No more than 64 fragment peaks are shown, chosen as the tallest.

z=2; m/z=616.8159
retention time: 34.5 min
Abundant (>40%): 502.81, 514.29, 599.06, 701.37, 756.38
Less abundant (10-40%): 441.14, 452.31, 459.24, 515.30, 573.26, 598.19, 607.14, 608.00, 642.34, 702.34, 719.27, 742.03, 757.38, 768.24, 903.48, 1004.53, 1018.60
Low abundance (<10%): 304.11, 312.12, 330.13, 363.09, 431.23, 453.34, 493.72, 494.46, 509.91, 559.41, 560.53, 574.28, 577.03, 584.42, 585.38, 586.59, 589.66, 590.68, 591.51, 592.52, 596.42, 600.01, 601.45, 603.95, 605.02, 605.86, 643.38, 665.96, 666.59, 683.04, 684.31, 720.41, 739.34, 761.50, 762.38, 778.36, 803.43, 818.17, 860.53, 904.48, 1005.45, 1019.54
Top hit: EVTFNQPIER
Estimated confidence: confident, 99%
Modified residues: none
Elemental formula: C54H85N15O18
Calculated mass: 1231.6197 Da
Error: -2.0 ppm
Bonds covered: 6 of 9
Observed mass: 1231.617 Da
Order not shown by the fragments: E1-V2, P7-I8, E9-R10
Annotated peaks: 514.29 [y4], 502.81 [y8^2], 756.38 [y6], 701.37 [b6-H2O], 642.34 [y5], 608.00 [parent-H2O^2], 1004.53 [y8], 903.48 [y7], 719.27 [b6], 515.30 [y4+i], 573.26 [b5-H2O], 459.24 [b4-H2O], 757.38 [y6+i], 452.31 [y7^2], 1005.45 [y8+i], 304.11 [y2], 739.34 [y6-NH3], 312.12 [b3-H2O], 720.41 [b6+i], 904.48 [y7+i], 643.38 [y5+i], 330.13 [b3]

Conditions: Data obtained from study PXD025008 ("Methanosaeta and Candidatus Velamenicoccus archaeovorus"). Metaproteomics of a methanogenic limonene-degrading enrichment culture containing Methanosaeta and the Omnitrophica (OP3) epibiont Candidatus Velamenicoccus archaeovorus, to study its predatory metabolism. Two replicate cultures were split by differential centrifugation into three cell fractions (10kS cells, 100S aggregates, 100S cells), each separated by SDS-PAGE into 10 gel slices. The digesting enzyme was trypsin. Fragmentation was carried out by CID, with LTQ Orbitrap Velos as the instrument. Fragment m/z values are accurate only to about 0.5.